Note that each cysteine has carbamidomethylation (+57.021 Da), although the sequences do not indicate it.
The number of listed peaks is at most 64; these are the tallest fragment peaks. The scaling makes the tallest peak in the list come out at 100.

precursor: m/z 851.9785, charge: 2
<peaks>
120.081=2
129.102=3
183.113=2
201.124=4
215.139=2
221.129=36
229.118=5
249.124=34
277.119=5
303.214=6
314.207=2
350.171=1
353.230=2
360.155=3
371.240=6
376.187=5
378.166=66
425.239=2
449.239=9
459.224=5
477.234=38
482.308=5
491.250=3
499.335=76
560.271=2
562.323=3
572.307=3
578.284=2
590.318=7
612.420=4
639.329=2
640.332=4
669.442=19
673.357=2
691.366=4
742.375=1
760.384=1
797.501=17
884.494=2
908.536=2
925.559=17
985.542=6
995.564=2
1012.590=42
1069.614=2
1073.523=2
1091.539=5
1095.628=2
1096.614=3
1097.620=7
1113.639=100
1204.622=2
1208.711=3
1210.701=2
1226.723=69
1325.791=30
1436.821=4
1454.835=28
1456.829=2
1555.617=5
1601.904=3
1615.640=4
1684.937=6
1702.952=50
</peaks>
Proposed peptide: TFEVITSQQGIPVRK [confident]
Monoisotopic mass: 1701.9414 Da
Precursor mass error: +0.6 ppm
Organism: Candidatus Nitrosocaldus
Precursor neutral mass: 1701.942 Da
Interpreted peaks:
<peaks>
120.081=2 imm. F
129.102=3 y1-H2O+
183.113=2 n/a
201.124=4 int(EV-CO)
215.139=2 int(IT)
221.129=36 a2+
229.118=5 int(EV)
249.124=34 b2+
277.119=5 int(FE)
303.214=6 y2+
314.207=2 int(VIT)
350.171=1 a3+
353.230=2 int(PVR)
360.155=3 b3-H2O+
371.240=6 n/a
376.187=5 int(FEV)
378.166=66 b3+
425.239=2 n/a
449.239=9 a4+
459.224=5 b4-H2O+
477.234=38 b4+
482.308=5 y4-NH3+
491.250=3 n/a
499.335=76 y4+
560.271=2 n/a
562.323=3 a5+
572.307=3 b5-H2O+
578.284=2 n/a
590.318=7 b5+
612.420=4 y5+
639.329=2 n/a
640.332=4 n/a
669.442=19 y6+
673.357=2 b6-H2O+
691.366=4 b6+
742.375=1 n/a
760.384=1 b7-H2O+
797.501=17 y7+
884.494=2 n/a
908.536=2 y8-NH3+
925.559=17 y8+
985.542=6 n/a
995.564=2 y9-NH3+
1012.590=42 y9+
1069.614=2 n/a
1073.523=2 b10-H2O+
1091.539=5 b10+
1095.628=2 y10-H2O+
1096.614=3 y10-NH3+
1097.620=7 n/a
1113.639=100 y10+
1204.622=2 b11+
1208.711=3 y11-H2O+
1210.701=2 n/a
1226.723=69 y11+
1325.791=30 y12+
1436.821=4 y13-H2O+
1454.835=28 y13+
1456.829=2 n/a
1555.617=5 n/a
1601.904=3 y14+
1615.640=4 n/a
1684.937=6 n/a
1702.952=50 prec+
</peaks>

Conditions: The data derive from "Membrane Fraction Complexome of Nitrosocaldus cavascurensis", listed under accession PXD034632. The sample under study is from Candidatus Nitrosocaldus cavascurensis. The sample: material: cell membrane fraction; medium: freshwater medium with 1 mM ammonium chloride and 1 mM pyruvate; setting: bioreactor batch culture at 68 °C, pH 7.0; extract: n-dodecyl-beta-D-maltoside solubilized membrane proteins, blue-native PAGE gel bands. Digestion enzyme: trypsin. Acquisition instrument: Q Exactive HF. These are deconvoluted peaks, so an ion of higher charge, the precursor included, can appear at its 1+ m/z.